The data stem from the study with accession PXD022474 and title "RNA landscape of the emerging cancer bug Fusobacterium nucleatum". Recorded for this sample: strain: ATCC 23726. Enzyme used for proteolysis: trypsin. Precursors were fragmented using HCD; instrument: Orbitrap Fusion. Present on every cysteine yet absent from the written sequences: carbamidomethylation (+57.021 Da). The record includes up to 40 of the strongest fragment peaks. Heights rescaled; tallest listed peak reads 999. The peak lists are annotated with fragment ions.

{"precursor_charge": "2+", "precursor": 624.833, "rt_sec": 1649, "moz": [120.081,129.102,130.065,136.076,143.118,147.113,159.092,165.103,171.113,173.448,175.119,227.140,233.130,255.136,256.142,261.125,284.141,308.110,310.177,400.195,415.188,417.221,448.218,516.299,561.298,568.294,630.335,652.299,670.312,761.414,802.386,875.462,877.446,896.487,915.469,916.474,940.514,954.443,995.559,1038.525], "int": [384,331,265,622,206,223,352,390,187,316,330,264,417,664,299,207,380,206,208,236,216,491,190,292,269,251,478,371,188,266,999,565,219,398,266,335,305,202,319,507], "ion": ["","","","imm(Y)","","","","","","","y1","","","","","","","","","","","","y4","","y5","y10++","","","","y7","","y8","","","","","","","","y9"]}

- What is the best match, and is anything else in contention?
  * IPYNSLISGER, probability 99%

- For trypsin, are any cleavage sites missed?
  No, none.

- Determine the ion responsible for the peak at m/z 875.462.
  The annotation at m/z 875.462 is y8, which stands for the last 8 residues (NSLISGER), charge 1+.

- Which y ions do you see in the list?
  y1, y4, y5, y7, y8, y9 and y10.